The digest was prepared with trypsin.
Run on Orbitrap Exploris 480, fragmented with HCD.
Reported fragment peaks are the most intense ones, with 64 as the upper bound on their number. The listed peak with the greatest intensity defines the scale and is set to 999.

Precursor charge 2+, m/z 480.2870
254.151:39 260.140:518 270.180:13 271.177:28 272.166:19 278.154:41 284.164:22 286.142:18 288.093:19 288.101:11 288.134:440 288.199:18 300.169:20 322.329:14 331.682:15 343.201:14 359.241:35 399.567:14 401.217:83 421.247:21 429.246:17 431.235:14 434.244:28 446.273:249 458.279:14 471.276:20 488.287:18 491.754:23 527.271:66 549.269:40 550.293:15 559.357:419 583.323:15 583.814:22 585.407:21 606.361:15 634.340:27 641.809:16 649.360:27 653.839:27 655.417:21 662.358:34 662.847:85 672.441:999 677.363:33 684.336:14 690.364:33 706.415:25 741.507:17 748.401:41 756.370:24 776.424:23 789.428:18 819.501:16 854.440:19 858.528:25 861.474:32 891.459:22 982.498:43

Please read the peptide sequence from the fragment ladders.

For the precursor at m/z 480.2870 in charge state 2+, the neutral mass is 958.559 Da.

Series: y; read from: C-terminus; start: water plus a proton (19.018):
y? 359.241: +340.223 = an unassigned stretch
y? 446.273: +87.032 = S
y? 559.357: +113.084 = L/I
y? 672.441: +113.084 = L/I
y? 858.528: +186.087 = W
End of the y ladder to MH+: 101.04 = T

From a start of one proton (1.007), the b ions read from the N-terminal end:
b2 288.134: +287.127 = possibly M + R, or T + W (order not shown)
b3 401.217: +113.083 = L/I

So far the sequence reads TWLLS<gap 340.223>, with masses in place of the unread parts. Each L may be isoleucine.

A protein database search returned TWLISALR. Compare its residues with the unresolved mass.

Gap 340.223 -> ALR (340.222)
The whole peptide comes to 958.560 Da, against 958.559 measured.

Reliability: high, 99%
Annotation: 260.140 a(2)+ | 271.177 y(2)-NH3+ | 288.134 b(2)+ | 300.169 internal WL | 359.241 y(3)+ | 401.217 b(3)+ | 421.247 y(7)-NH3++ | 429.246 y(4)-NH3+ | 446.273 y(4)+ | 559.357 y(5)+ | 583.323 b(5)-H2O+ | 655.417 y(6)-NH3+ | 672.441 y(6)+ | 858.528 y(7)+